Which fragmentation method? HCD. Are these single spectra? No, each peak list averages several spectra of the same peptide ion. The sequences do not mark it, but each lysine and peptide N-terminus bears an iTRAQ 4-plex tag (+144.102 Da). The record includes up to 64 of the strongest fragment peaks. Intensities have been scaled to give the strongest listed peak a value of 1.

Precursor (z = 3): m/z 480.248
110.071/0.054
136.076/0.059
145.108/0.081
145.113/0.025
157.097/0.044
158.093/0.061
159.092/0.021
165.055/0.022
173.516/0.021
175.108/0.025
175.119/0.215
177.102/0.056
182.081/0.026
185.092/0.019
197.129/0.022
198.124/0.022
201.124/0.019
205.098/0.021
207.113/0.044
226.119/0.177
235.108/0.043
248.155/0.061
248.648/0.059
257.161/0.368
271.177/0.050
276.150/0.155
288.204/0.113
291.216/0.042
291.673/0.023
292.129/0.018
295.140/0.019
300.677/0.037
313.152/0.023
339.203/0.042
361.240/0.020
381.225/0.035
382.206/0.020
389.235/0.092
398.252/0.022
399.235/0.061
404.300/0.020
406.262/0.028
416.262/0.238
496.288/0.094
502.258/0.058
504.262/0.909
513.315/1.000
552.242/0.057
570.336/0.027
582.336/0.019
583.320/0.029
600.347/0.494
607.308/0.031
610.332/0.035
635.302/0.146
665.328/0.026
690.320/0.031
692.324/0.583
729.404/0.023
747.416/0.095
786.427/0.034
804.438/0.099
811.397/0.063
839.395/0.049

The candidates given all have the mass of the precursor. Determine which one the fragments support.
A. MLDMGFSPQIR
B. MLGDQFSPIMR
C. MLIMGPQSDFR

(A)

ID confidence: confident, 99%
Annotation: 145.11 is tag ion, 157.10 is int SP-CO, 158.09 is y1-NH3, 175.12 is y1, 177.10 is int GF-CO, 185.09 is int SP, 198.12 is int PQ-CO, 205.10 is int GF, 207.11 is int FS-CO, 226.12 is int PQ, 235.11 is int FS, 248.16 is a1, 248.65 is y4-NH3++, 257.16 is y4++, 271.18 is y2-NH3, 276.15 is b1, 288.20 is y2, 291.67 is y5-H2O++, 292.13 is int GFS, 295.14 is int SPQ-H2O, 300.68 is y5++, 313.15 is int SPQ, 339.20 is int PQI, 361.24 is a2, 389.24 is b2, 398.25 is y3-H2O, 399.24 is y3-NH3, 416.26 is y3, 496.29 is y4-NH3, 504.26 is b3, 513.32 is y4, 582.34 is y5-H2O, 583.32 is y5-NH3, 600.35 is y5, 607.31 is a4, 635.30 is b4, 692.32 is b5, 729.40 is y6-H2O, 747.42 is y6, 786.43 is y7-H2O, 804.44 is y7, 811.40 is a6, 839.40 is b6